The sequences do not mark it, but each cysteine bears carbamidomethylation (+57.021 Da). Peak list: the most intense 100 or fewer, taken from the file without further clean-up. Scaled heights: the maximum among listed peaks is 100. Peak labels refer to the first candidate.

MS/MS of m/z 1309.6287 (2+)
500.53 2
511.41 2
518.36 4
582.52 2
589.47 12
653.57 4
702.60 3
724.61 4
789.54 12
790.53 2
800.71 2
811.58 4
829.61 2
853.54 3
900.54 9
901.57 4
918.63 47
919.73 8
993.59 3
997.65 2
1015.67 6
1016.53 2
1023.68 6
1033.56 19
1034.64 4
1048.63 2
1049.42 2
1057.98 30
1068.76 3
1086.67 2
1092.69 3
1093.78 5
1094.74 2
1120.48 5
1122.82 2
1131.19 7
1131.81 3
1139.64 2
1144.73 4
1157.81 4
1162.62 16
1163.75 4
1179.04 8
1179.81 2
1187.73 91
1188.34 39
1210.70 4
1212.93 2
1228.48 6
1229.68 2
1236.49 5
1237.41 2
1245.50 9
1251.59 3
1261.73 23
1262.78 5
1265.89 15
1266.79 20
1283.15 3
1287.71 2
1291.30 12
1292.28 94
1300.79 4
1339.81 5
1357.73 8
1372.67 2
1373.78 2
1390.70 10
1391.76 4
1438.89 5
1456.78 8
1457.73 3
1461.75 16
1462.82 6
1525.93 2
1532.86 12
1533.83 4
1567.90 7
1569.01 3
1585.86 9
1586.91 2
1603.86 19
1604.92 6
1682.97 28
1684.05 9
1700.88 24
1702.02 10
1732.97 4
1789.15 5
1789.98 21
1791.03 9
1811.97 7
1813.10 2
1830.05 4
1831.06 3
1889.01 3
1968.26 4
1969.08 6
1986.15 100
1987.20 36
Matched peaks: y4 at 518.36 | y5 at 589.47 | y7 at 789.54 | y8 at 918.63 | y9 at 1033.56 | y10 at 1162.62 | y11 at 1261.73 | y12 at 1390.70 | y13 at 1461.75 | y14 at 1532.86 | y15 at 1603.86 | y16 at 1732.97 | y17 at 1789.98 | y19 at 1986.15 | y19²⁺ at 993.59 | y20²⁺ at 1057.98 | y21²⁺ at 1131.19 | y22²⁺ at 1187.73 | y23²⁺ at 1245.50 | b7 at 829.61 | b10 at 1086.67 | b11 at 1157.81 | b13 at 1357.73 | b14 at 1456.78 | b15 at 1585.86 | b16 at 1700.88 | b17 at 1830.05 | y8-H2O at 900.54 | y10-H2O at 1144.73 | y12-NH3 at 1373.78 | y19-NH3 at 1969.08 | b7-H2O at 811.58 | b9-H2O at 997.65 | b10-H2O at 1068.76 | b12-H2O at 1210.70 | b13-H2O at 1339.81 | b14-H2O at 1438.89 | b15-H2O at 1567.90 | b16-H2O at 1682.97 | b17-H2O at 1811.97 | precursor-H2O²⁺ at 1300.79 | y7 isotope at 790.53 | y8 isotope at 919.73 | y9 isotope at 1034.64 | y10 isotope at 1163.75 | y11 isotope at 1262.78 | y12 isotope at 1391.76 | b14 isotope at 1457.73 | y13 isotope at 1462.82 | y14 isotope at 1533.83 | y15 isotope at 1604.92 | b16-H2O isotope at 1684.05 | b16 isotope at 1702.02 | y17 isotope at 1791.03 | b17-H2O isotope at 1813.10 | b17 isotope at 1831.06 | y19 isotope at 1987.20
Sequence: EDLFKPVGEAAAEVEDESIAEQNK (99%)
PTMs: none
Precursor mass error: +1.3 ppm
Share of listed intensity explained: 70%
Bond coverage: 18 of 23
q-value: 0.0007

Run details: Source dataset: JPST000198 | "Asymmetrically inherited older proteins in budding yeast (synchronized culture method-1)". Biological source: Saccharomyces cerevisiae. Sample details: material: mother cells; treatment: alpha-factor synchronization; time: one cell cycle after G1 release; fraction: fraction 1. Proteins were digested with trypsin. Source instrument: LTQ Orbitrap. Expect fragment mass errors of up to 0.5 m/z.